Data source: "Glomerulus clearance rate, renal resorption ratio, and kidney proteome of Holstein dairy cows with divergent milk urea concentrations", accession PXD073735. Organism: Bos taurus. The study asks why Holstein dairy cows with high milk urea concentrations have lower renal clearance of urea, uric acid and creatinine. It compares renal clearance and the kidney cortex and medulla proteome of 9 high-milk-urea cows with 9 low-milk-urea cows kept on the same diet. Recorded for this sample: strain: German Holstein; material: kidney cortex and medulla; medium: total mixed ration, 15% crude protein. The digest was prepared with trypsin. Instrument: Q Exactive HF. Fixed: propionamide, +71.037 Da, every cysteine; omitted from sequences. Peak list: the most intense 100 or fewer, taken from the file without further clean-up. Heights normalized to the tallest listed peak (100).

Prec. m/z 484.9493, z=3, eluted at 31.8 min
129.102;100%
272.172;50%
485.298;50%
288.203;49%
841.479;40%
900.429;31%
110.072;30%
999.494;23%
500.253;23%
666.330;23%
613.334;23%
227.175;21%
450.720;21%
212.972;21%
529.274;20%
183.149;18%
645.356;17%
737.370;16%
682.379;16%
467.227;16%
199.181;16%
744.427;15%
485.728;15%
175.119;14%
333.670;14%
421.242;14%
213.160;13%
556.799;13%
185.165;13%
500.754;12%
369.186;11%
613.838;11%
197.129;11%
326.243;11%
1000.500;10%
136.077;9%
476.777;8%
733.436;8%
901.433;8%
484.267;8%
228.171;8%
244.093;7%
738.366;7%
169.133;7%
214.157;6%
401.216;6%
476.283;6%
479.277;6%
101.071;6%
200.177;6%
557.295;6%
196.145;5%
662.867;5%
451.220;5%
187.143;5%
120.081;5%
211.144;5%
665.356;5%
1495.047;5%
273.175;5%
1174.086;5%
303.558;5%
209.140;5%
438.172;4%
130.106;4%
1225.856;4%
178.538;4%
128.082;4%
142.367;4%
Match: KVLIVYAHQEPR 99%
Modifications: none
Calculated mass: 1451.8249 Da
Matched intensity: 49%
Cleavages seen: 11 of 11
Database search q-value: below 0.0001
Protein match: Ribosyldihydronicotinamide dehydrogenase [quinone] (NQO2, Q3SZT2)
Residues: 5-16
Measured neutral mass: 1451.826 Da
Stretches of unproven order: none
Fragment annotation: 101.07 = immonium Q, 110.07 = immonium H, 136.08 = immonium Y, 175.12 = y(1), 185.17 = internal-VL-28, 199.18 = internal-LI-28, 200.18 = a(2), 211.14 = b(2)-17, 213.16 = internal-VL, 227.18 = internal-LI, 228.17 = b(2), 272.17 = y(2), 273.18 = y(2) 13C, 326.24 = internal-VLI, 333.67 = y(5)^2+, 369.19 = y(6)^2+, 401.22 = y(3), 450.72 = y(7)^2+, 451.22 = y(7)^2+ 13C, 479.28 = p-17^3+, 500.25 = y(8)^2+, 500.75 = y(8)^2+ 13C, 529.27 = y(4), 556.80 = y(9)^2+, 613.33 = y(10)^2+, 613.84 = y(10)^2+ 13C, 662.87 = y(11)^2+, 666.33 = y(5), 737.37 = y(6), 900.43 = y(7), 901.43 = y(7) 13C, 999.49 = y(8), 1000.50 = y(8) 13C